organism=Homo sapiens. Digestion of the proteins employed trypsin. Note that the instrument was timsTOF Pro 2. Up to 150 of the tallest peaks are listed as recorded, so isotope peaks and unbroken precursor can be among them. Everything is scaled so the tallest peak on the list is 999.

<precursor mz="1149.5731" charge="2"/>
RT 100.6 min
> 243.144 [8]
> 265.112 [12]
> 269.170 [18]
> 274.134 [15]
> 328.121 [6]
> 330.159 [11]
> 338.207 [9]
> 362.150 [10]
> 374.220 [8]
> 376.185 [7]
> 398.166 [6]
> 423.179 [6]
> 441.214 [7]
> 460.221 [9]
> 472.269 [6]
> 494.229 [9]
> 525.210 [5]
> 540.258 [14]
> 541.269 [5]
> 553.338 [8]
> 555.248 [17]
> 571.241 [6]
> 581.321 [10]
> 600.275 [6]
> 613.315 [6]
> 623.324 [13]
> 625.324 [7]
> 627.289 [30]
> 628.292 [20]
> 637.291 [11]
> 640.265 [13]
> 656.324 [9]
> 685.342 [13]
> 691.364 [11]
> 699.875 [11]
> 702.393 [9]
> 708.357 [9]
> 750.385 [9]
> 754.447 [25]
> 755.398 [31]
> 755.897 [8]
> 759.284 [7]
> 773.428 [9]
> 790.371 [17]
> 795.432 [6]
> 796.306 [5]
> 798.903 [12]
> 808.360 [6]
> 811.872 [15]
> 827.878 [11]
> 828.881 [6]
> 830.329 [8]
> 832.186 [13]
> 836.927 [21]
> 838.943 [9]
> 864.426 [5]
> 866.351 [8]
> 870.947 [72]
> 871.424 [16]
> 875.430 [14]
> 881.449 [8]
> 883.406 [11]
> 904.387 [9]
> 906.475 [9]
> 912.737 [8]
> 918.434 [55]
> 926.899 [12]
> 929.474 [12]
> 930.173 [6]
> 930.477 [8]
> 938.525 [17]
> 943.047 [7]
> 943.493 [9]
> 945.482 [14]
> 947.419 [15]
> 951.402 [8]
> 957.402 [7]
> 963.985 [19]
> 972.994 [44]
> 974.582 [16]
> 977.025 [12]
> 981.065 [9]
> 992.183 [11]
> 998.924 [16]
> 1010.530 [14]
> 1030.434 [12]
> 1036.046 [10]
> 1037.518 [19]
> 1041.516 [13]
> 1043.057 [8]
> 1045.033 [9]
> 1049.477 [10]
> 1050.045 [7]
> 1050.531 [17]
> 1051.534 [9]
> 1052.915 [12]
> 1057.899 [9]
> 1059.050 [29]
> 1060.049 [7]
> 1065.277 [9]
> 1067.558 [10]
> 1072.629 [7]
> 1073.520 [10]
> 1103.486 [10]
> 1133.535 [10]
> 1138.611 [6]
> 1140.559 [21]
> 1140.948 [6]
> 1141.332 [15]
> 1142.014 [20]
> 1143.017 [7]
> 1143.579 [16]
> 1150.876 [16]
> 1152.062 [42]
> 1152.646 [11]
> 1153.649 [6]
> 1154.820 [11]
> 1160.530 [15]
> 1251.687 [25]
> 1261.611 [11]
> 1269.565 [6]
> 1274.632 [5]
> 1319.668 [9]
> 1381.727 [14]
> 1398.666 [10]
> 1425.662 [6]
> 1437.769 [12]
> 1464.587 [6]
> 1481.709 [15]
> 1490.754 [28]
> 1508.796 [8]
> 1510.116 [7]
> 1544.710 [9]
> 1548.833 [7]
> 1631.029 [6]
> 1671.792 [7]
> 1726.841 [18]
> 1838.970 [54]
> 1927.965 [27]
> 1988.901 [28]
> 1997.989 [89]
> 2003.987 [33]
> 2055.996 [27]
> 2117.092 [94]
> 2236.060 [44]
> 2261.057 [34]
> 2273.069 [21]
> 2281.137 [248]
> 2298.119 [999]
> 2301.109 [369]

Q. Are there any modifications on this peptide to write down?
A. The answer is no.

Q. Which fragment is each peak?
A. y(5) at 540.258 | y(6) at 627.289 | y(7) at 790.371 | y(8) at 918.434 | y(10) at 1160.530 | y(14) at 1544.710 | y(18) at 2055.996 | b(6) at 754.447 | b(10) at 1138.611 | b(11) at 1251.687 | b(13) at 1508.796 | b(16)^2+ at 929.474 | b(17)^2+ at 972.994 | b(19) at 2117.092 | b(19)^2+ at 1059.050 | y(2)-H2O at 265.112 | y(4)-H2O at 423.179 | y(9)-NH3 at 1030.434 | b(3)-H2O at 338.207 | b(13)-H2O at 1490.754 | b(15)-H2O^2+ at 870.947 | b(15)-NH3^2+ at 871.424 | b(17)-NH3 at 1927.965 | b(17)-H2O^2+ at 963.985 | b(18)-H2O at 1997.989 | b(19)-H2O^2+ at 1050.045 | b(19)-NH3^2+ at 1050.531 | precursor-H2O^2+ at 1140.559 | y(6) 13C at 628.292

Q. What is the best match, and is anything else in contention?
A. LELELRPTGEIEQYSVSATY (confidence 99%)

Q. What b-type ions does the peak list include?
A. b6, b10, b11, b13, b16, b17 and b19.

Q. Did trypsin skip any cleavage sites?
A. Zero missed sites.

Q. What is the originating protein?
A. Apolipoprotein B-100 (APOB, P04114), residues 1001 to 1020.